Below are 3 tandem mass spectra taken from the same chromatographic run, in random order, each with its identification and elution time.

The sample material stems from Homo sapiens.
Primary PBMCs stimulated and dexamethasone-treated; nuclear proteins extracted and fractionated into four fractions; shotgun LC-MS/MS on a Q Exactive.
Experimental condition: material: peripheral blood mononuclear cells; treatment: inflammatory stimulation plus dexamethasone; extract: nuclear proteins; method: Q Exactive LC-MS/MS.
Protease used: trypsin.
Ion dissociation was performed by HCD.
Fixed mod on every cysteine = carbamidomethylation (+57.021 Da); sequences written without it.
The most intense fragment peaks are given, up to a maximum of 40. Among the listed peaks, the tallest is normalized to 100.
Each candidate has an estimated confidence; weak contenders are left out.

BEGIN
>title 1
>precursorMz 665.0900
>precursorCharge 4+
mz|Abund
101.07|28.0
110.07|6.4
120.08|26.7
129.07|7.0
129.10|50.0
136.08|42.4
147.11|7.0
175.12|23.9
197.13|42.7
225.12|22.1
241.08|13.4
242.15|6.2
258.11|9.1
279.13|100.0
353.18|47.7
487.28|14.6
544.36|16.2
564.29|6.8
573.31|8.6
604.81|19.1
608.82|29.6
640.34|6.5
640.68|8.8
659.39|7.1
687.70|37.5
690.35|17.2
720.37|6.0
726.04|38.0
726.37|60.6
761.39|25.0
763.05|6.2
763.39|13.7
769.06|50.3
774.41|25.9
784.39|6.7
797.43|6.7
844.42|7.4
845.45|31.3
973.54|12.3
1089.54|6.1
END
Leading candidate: [Gln->pyro-Glu]-QLQEDAARLQAAYAGDKADDIQKR
Match probability: 0.99
Could also be: none in contention
Fragment annotation: {"101.07": "Q immonium", "129.07": "AG internal", "136.08": "Y immonium", "175.12": "y1", "197.13": "a2", "225.12": "b2", "242.15": "LQ internal", "258.11": "QE internal", "353.18": "b3", "487.28": "y8^2", "544.36": "y4", "564.29": "y10-H2O^2", "608.82": "y11^2", "640.34": "y17^3", "640.68": "y17^3 M+1", "659.39": "y5", "687.70": "y19^3", "690.35": "y12^2", "726.04": "y20^3", "726.37": "y20^3 M+1", "761.39": "y14^2", "769.06": "y21^3", "774.41": "y6", "845.45": "y7", "973.54": "y8"}
tR = 107.7 min

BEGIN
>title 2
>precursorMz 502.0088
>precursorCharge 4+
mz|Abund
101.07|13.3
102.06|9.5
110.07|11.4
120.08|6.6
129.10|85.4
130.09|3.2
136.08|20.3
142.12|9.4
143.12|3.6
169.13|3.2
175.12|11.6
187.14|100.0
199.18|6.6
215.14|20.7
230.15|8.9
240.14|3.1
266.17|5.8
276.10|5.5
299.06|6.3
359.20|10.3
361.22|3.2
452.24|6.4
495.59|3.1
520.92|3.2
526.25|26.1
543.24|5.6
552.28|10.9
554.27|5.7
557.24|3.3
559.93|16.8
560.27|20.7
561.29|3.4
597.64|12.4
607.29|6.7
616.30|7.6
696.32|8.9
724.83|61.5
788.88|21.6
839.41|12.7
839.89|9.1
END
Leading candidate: TLITKGCQAEADRAEVSR
Match probability: 0.99
Could also be: none in contention
Fragment annotation: {"101.07": "Q immonium", "102.06": "E immonium", "175.12": "y1", "187.14": "a2", "215.14": "b2", "230.15": "TK internal", "359.20": "y6^2", "361.22": "y3", "452.24": "y8^2", "526.25": "y14^3", "552.28": "y10^2", "559.93": "y15^3", "560.27": "y15^3 M+1", "597.64": "y16^3", "616.30": "y11^2", "696.32": "y12^2", "724.83": "y13^2", "788.88": "y14^2"}
tR = 11.1 min

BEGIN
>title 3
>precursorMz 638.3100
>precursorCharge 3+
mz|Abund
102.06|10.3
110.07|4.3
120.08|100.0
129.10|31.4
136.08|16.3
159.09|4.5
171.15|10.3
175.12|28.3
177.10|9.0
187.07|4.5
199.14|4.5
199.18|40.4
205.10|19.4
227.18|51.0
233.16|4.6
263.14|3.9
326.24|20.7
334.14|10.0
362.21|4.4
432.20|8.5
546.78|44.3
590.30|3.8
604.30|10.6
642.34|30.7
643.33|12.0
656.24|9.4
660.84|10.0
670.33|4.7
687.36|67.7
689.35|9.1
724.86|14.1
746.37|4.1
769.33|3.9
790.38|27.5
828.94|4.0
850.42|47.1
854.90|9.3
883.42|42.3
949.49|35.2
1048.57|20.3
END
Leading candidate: FGEMQLDFRTPPGFDR
Match probability: 0.90
Could also be: none in contention
Fragment annotation: {"102.06": "E immonium", "120.08": "F immonium", "175.12": "y1", "177.10": "a2", "187.07": "GE internal", "205.10": "b2", "334.14": "b3", "546.78": "y9^2", "604.30": "y10^2", "660.84": "y11^2", "670.33": "y6-H2O", "724.86": "y12^2", "790.38": "y13^2", "854.90": "y14^2", "883.42": "y15^2"}
tR = 153.2 min